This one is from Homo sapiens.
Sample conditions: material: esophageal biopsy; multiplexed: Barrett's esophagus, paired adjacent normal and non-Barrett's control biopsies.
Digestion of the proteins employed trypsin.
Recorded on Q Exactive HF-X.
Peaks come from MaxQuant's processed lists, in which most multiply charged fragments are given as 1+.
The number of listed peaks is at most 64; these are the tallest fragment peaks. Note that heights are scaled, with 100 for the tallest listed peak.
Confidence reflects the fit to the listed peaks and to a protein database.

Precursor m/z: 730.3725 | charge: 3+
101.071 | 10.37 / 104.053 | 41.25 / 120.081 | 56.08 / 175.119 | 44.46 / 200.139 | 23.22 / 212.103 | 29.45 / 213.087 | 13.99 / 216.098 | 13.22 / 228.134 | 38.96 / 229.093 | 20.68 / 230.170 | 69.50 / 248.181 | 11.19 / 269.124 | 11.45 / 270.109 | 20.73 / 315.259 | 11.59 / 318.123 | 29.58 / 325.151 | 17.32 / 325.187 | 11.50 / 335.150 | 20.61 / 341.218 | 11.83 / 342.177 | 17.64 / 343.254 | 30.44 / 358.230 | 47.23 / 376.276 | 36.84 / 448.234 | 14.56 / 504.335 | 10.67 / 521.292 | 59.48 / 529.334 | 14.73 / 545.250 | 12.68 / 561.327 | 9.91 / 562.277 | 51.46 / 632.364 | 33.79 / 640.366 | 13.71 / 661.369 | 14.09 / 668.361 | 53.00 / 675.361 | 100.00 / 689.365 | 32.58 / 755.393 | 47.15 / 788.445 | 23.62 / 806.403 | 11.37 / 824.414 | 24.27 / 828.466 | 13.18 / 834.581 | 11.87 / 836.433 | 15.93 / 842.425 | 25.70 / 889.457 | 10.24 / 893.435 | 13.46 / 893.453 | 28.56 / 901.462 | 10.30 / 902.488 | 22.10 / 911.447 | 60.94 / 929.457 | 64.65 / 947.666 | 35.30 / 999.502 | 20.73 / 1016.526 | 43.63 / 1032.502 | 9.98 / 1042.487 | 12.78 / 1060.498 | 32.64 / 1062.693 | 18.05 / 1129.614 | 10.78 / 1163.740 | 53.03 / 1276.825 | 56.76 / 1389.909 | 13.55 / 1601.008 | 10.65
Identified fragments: 175.12 is y(1), 335.15 is y(2), 448.23 is y(3), 562.28 is y(4), 675.36 is y(5), 788.45 is y(6), 902.49 is y(7), 1016.53 is y(8), 1129.61 is y(9), 358.23 is b(1), 521.29 is b(2), 668.36 is b(3), 755.39 is b(4), 842.43 is b(5), 929.46 is b(6), 1060.50 is b(7), 318.12 is y(2)-NH3, 545.25 is y(4)-NH3, 999.50 is y(8)-NH3, 824.41 is b(5)-H2O, 911.45 is b(6)-H2O, 1042.49 is b(7)-H2O, 640.37 is a(3), 901.46 is a(6), 1032.50 is a(7), 200.14 is internal-LN-CO, 228.13 is internal-LN, 229.09 is internal-NN, 341.22 is internal-NII, 342.18 is internal-LNN, 101.07 is immonium Q, 104.05 is immonium M, 120.08 is immonium F, 230.17 is cleaved tag
Call: [TMT6plex]-QYFSSSMLNNIINLC[Carbamidomethyl]R
Probability correct: 99%
Modifications: a TMT 6/10/11-plex tag on the N-terminus and carbamidomethylation on C15 | Theoretical neutral mass: 2188.0972 Da | Mass error: -0.7 ppm | Intensity explained: 65% | Protein: Plakophilin-1 (PKP1, Q13835) | Protein positions: 678-693 | Taxon: Homo sapiens | Precursor neutral mass: 2188.096 Da | Order not shown by the fragments: none